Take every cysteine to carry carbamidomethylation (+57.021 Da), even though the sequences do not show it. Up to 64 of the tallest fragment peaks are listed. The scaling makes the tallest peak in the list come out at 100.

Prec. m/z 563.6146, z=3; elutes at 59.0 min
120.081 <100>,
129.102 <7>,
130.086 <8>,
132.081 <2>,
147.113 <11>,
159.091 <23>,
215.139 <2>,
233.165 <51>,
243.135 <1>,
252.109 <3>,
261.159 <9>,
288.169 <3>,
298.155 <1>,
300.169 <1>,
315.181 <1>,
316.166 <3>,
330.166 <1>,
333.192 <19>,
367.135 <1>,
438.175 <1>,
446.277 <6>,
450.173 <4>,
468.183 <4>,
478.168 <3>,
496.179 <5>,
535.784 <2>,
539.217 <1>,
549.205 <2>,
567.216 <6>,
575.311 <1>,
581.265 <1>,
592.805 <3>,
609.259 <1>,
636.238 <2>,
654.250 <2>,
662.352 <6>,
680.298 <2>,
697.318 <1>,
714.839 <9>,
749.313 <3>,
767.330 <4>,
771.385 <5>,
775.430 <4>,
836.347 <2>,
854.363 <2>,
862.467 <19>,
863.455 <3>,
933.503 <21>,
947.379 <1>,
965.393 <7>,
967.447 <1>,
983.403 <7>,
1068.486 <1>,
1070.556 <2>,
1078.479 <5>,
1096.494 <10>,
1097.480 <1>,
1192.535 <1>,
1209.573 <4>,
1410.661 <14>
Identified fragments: 147.113 y(1), 333.192 y(2), 446.277 y(3), 575.311 y(4), 662.352 y(5), 775.430 y(6), 862.467 y(7), 933.503 y(8), 1070.556 y(9), 535.784 y(9)^2, 592.805 y(10)^2, 714.839 y(12)^2, 771.385 y(13)^2, 261.159 b(2), 129.102 y(1)-18, 130.086 y(1)-17, 315.181 y(2)-18, 316.166 y(2)-17, 1410.661 y(12)-18, 1096.494 b(10)-18, 1097.480 b(10)-17, 233.165 a(2), 215.139 int(LE-28), 243.135 int(LE), 252.109 int(NH), 300.169 int(LW), 330.166 int(LSE), 367.135 int(DNH), 438.175 int(DNHA), 496.179 int(EDNH), 120.081 immonium F, 159.091 immonium W
ID: FLEDNHASLSELWK
Reliability: high
Molecular formula: C77H113N19O24 | Calculated monoisotopic mass: 1687.8206 Da | Intensity explained: 82% | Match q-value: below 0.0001 | Measured neutral mass: 1687.822 Da

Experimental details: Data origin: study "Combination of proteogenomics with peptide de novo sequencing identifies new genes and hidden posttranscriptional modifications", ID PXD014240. Source organism: Sordaria macrospora. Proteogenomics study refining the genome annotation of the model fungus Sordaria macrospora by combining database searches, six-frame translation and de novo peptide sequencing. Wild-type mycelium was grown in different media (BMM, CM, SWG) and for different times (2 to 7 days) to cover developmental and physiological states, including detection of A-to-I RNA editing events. Recorded for this sample: strain: R19027 (wild type); genotype: wild type; genome: PRJNA391581; material: mycelium; time: 7 days; medium: BMM liquid medium; method: trypsin digestion, pH 8. Proteolytic enzyme: trypsin.